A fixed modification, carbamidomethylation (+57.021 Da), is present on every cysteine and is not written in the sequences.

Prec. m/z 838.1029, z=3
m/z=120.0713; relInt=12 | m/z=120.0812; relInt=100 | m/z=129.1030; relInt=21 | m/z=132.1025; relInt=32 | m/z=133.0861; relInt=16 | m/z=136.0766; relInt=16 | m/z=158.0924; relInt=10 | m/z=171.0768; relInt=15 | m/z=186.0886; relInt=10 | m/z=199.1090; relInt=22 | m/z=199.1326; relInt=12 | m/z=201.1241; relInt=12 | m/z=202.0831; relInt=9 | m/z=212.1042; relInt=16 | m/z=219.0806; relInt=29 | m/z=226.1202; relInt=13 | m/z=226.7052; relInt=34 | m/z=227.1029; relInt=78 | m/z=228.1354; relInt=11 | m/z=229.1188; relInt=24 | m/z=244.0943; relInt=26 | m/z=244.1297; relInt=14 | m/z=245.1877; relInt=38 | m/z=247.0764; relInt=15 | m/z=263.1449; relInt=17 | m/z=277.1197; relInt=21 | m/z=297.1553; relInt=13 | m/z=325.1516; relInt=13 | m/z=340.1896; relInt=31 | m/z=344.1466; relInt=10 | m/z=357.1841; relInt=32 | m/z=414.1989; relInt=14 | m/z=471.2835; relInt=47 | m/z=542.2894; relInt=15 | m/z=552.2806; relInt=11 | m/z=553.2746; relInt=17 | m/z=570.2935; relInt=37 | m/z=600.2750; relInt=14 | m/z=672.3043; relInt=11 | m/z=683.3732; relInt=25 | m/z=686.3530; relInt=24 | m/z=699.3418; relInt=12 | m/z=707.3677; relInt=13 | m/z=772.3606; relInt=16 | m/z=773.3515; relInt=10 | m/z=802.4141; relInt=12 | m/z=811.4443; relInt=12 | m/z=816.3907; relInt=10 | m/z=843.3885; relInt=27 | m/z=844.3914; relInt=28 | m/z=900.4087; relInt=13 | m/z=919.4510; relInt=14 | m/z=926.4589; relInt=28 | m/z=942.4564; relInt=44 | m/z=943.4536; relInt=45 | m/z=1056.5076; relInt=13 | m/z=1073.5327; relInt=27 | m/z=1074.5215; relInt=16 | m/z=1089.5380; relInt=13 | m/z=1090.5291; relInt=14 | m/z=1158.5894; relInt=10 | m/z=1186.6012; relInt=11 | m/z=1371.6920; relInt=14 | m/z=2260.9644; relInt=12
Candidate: LDQGGVIQDFINALDQLSNPELL
Est. probability: 0.99
PTMs: none | Elemental formula: C111H178N28O38 | Calculated monoisotopic mass: 2511.2857 Da | Error: +0.5 ppm | Intensity explained: 35% | Cleavages seen: 12 of 22 | Protein: DNA-dependent protein kinase catalytic subunit (PRKDC, P78527) | Protein's organism: Homo sapiens | Residues the ladder does not order: L1-D2, Q3-G4, G5-V6, N12-A13, L14-N19, P20-E21
Assignments: imm. F (120.0812), y1+ (132.1025), a2+ (201.1241), b2+ (229.1188), y2+ (245.1877), internal-PEL (340.1896), b4+ (414.1989), y4+ (471.2835), b6-H2O+ (552.2806), b6+ (570.2935), b7+ (683.3732), b8+ (811.4443), b9+ (926.4589), b10-NH3+ (1056.5076), b10+ (1073.5327), b11+ (1186.6012), b13+ (1371.6920)

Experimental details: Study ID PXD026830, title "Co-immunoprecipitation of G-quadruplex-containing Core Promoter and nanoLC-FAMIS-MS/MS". Species: Homo sapiens. Proteolysis: trypsin. Instrument = Orbitrap Exploris 480; fragmentation = HCD.